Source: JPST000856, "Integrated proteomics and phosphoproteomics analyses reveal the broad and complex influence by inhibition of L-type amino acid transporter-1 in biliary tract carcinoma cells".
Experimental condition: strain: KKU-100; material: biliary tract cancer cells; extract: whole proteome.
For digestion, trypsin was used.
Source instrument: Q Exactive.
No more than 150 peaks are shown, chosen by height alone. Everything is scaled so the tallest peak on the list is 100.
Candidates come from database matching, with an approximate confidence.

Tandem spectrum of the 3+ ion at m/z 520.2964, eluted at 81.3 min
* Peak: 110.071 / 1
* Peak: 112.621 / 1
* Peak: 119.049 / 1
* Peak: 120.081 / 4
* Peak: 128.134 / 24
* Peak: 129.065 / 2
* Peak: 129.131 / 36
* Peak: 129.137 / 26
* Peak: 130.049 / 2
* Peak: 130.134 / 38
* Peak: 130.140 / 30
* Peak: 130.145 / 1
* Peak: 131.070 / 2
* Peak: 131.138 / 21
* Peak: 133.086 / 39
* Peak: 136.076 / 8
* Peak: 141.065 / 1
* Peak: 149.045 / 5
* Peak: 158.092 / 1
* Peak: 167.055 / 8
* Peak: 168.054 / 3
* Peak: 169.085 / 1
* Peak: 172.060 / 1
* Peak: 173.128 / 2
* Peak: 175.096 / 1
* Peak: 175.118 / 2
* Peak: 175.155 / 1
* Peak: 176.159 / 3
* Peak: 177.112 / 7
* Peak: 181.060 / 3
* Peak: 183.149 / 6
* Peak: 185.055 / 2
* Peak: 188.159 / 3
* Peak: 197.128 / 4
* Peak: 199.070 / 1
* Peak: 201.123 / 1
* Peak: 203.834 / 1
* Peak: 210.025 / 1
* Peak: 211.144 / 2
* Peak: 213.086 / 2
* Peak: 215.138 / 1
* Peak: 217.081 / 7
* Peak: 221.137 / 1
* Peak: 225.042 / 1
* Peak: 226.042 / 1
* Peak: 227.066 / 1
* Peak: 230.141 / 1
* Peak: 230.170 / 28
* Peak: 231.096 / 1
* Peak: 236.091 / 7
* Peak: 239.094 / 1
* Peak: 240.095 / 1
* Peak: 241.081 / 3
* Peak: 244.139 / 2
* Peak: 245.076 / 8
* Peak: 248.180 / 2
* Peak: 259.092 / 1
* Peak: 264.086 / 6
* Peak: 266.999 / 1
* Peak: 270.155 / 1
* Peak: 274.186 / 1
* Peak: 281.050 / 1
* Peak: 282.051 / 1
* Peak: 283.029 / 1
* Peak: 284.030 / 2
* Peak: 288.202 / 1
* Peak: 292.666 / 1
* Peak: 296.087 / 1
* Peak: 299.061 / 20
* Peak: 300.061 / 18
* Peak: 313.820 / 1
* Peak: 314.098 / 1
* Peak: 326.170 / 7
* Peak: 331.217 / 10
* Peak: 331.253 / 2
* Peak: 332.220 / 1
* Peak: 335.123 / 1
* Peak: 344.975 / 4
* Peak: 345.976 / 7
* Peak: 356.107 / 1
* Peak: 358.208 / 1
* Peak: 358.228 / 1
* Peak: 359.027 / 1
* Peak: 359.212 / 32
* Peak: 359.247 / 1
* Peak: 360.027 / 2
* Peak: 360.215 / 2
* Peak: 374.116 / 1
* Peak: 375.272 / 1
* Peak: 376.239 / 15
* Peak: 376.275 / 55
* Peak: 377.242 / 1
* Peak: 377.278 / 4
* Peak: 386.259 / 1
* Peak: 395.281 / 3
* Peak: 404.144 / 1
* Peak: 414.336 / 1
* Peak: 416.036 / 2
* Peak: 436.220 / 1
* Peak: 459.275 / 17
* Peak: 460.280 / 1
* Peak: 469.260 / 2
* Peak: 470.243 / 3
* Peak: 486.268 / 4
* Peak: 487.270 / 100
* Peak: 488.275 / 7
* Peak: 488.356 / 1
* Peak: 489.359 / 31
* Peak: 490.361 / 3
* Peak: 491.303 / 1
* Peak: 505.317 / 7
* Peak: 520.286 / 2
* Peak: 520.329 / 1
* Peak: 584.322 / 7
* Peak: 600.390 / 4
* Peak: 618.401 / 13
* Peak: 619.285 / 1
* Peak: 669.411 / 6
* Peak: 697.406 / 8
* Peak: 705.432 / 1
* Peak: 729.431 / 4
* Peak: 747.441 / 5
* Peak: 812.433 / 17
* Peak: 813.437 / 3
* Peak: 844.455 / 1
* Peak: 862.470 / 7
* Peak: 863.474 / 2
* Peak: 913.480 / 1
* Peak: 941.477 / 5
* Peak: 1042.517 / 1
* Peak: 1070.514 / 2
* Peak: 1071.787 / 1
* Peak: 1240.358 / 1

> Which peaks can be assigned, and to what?
487.27: b2, 376.28: y1, 130.13: reporter, 129.13: reporter, 359.21: b1, 489.36: y2, 130.14: reporter, 230.17: intact tag, 129.14: reporter, 128.13: reporter, 131.14: reporter, 459.28: a2, 812.43: b5, 618.40: y3, 331.22: a1, 245.08: DE internal, 697.41: b4, 488.28: b2 13C, 326.17: PLD internal, 217.08: DE-CO internal, 584.32: b3, 862.47: y5, 183.15: PL-CO internal, 669.41: a4, 941.48: b6, 747.44: y4, 377.28: y1 13C, 600.39: y3-H2O, 729.43: y4-H2O, 470.24: b2-NH3, 490.36: y2 13C, 813.44: b5 13C, 241.08: EE-H2O internal, 360.22: b1 13C, 1070.51: b7, 863.47: y5 13C, 211.14: PL internal, 469.26: b2-H2O, 913.48: a6, 227.07: DE-H2O internal, 358.21: y7+++, 259.09: EE internal, 844.46: y5-H2O, 374.12: DEE internal, 231.10: EE-CO internal, 359.25: y1-NH3, 460.28: a2 13C, 356.11: DEE-H2O internal, 130.15: reporter, 1042.52: a7, 332.22: a1 13C

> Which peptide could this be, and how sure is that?
(tmt)-EQPLDEELK(tmt) 99%